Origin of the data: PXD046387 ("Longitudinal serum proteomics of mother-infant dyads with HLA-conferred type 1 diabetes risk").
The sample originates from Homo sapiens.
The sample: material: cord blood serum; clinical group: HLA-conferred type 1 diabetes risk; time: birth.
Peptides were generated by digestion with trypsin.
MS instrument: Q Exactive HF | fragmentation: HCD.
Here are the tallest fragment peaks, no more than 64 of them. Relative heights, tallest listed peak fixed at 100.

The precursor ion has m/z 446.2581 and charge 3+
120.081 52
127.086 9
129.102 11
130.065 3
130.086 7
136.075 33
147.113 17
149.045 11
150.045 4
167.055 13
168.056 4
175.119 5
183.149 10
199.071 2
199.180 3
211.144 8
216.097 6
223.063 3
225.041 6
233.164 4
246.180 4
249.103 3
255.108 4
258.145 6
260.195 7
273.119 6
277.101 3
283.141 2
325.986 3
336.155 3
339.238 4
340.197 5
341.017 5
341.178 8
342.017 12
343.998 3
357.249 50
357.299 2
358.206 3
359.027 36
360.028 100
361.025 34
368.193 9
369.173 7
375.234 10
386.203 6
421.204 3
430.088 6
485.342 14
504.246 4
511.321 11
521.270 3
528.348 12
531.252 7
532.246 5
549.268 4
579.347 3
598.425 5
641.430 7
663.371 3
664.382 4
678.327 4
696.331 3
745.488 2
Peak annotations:
immonium F: 120.08
y3+: 357.25
immonium Y: 136.08
y1+: 147.11
y4+: 528.35
y4-NH3+: 511.32
y1-H2O+: 129.10
int PL-CO: 183.15
b4-H2O+: 368.19
int PL: 211.14
b4-NH3+: 369.17
y1-NH3+: 130.09
b5-H2O+: 531.25
y2+: 260.20
y5+: 641.43
b2+: 216.10
b3+: 273.12
b4+: 386.20
int SGL: 258.15
b5-NH3+: 532.25
b5+: 549.27
y3-H2O+: 339.24
b6-H2O+: 678.33
b3-H2O+: 255.11
b6+: 696.33
a4+: 358.21
int SGLY: 421.20
a5+: 521.27
b2-NH3+: 199.07
ID: QSGLYFIK(carb)PLK
Confidence: strong, 90%
Monoisotopic mass: 1335.7551 Da; Precursor mass error: -1.9 ppm; Protein: Fibrinogen gamma chain (FGG, P02679); Position in protein: 189-199; Measured neutral mass: 1335.752 Da; Residues whose order the peaks leave open: Q1-S2